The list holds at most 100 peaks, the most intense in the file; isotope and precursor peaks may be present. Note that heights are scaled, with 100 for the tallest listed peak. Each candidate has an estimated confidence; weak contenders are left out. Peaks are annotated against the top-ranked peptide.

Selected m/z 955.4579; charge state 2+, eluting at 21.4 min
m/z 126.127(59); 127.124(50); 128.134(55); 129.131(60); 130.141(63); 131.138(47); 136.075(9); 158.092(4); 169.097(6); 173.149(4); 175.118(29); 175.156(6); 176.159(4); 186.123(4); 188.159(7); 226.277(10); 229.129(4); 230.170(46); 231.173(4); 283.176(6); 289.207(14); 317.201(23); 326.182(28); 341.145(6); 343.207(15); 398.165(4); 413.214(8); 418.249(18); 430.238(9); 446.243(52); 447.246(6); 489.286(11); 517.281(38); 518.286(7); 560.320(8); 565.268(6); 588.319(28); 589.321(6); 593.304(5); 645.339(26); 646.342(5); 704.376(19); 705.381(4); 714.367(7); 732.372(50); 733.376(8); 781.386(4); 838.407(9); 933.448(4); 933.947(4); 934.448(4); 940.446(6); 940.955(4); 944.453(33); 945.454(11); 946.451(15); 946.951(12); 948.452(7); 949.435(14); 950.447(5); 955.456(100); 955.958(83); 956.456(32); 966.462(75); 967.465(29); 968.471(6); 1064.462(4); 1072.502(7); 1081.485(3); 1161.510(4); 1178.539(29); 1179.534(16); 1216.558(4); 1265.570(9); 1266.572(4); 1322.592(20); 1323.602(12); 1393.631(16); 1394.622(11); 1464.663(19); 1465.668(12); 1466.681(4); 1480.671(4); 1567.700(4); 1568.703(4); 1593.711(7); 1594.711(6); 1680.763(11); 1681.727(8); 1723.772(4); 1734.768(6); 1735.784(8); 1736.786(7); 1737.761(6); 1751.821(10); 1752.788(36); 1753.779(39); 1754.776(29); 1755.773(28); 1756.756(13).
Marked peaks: 175.118 = y1, 343.207 = y3, 430.238 = y4, 593.304 = y5, 781.386 = y7, 838.407 = y8, 966.462 = y9, 1081.485 = y10, 1178.539 = y11, 1265.570 = y12, 1322.592 = y13, 1393.631 = y14, 1464.663 = y15, 1593.711 = y16, 317.201 = b1, 446.243 = b2, 517.281 = b3, 588.319 = b4, 645.339 = b5, 732.372 = b6, 944.453 = b8, 1072.502 = b9, 1216.558 = b11, 1480.671 = b13, 1567.700 = b14, 1735.784 = b16, 158.092 = y1-NH3, 229.129 = y2-NH3, 326.182 = y3-NH3, 413.214 = y4-NH3, 948.452 = y9-H2O, 949.435 = y9-NH3, 1064.462 = y10-NH3, 1161.510 = y11-NH3, 714.367 = b6-H2O, 289.207 = a1, 418.249 = a2, 489.286 = a3, 560.320 = a4, 704.376 = a6, 946.451 = precursor-H2O^2, 955.456 = precursor^2, 169.097 = internal PA, 341.145 = internal PDQ, 398.165 = internal PDQG, 136.075 = imm. Y, 230.170 = intact tag, 126.127 = tag reporter, 127.124 = tag reporter, 128.134 = tag reporter, 129.131 = tag reporter, 130.141 = tag reporter, 131.138 = tag reporter, 231.173 = intact tag iso1, 447.246 = b2 iso1, 518.286 = b3 iso1, 589.321 = b4 iso1, 646.342 = b5 iso1, 705.381 = a6 iso1, 733.376 = b6 iso1, 945.454 = b8 iso1, 946.951 = precursor-H2O^2 iso1, 950.447 = y9-NH3 iso1, 955.958 = precursor^2 iso1, 956.456 = precursor^2 iso2, 967.465 = y9 iso1, 968.471 = y9 iso2, 1179.534 = y11 iso1, 1266.572 = y12 iso1, 1323.602 = y13 iso1, 1465.668 = y15 iso1, 1466.681 = y15 iso2, 1568.703 = b14 iso1, 1594.711 = y16 iso1, 1736.786 = b16 iso1
Proposed sequence: [TMT6plex]-SEAAGSPDQGSTYSPAR (prob. 0.99)
Molecular formula: C76[13C]4H125N22[15N]O31; Monoisotopic mass: 1908.9016 Da; Bonds covered: 15 of 16; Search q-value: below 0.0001; Protein match: Chloride channel CLIC-like protein 1 (CLCC1, Q96S66); Species: Homo sapiens

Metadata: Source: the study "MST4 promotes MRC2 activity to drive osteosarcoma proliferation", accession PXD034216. The sample comes from Homo sapiens. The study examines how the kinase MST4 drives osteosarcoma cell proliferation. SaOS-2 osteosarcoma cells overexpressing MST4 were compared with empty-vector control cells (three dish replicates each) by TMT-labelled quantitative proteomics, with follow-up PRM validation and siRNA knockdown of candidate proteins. Experimental condition: strain: SaOS-2; material: osteosarcoma cells; tmt mix: MST4 overexpression and empty vector control, three replicates each. Protease used: trypsin. The instrument in this experiment was Orbitrap Fusion; ions were fragmented by HCD.